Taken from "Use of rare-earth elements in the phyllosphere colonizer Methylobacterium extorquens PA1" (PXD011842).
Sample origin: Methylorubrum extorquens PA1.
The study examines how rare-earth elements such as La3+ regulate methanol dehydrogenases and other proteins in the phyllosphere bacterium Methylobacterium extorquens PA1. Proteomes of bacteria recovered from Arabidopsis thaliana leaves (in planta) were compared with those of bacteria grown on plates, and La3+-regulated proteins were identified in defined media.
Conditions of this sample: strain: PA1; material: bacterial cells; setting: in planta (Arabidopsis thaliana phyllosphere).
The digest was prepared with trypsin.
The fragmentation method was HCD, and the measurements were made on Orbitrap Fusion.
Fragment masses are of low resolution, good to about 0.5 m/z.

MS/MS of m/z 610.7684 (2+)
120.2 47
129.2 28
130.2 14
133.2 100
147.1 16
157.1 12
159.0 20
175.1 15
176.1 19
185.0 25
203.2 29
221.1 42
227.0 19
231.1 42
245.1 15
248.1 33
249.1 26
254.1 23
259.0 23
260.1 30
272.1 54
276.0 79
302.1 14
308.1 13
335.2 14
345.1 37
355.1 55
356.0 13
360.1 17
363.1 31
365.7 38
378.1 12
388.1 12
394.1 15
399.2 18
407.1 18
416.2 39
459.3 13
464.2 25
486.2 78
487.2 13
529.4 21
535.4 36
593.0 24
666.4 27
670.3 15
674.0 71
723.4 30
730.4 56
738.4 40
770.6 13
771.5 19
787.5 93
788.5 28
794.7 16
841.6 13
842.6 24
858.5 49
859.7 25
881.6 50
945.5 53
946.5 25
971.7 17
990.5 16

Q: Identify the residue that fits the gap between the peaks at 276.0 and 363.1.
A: The observed gap, 87.1, agrees with the residue mass of serine (S), 87.0.

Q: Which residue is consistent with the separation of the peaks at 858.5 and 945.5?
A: For a gap of 87.0, the match is serine (S), with residue mass 87.0.

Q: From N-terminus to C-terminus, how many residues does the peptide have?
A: The peptide is 11 residues long.

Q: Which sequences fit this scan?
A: DC(+57.02)SAGPM(+15.99)PEIK, secure, 99%

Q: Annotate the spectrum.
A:
147.1 → y1
248.1 → a2
260.1 → y2
276.0 → b2
335.2 → a3
345.1 → b3-H2O
363.1 → b3
365.7 → y6 2+
416.2 → b4-H2O
486.2 → y4
487.2 → y4 13C
730.4 → y6
787.5 → y7
788.5 → y7 13C
858.5 → y8
945.5 → y9
946.5 → y9 13C

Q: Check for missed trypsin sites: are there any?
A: None were missed.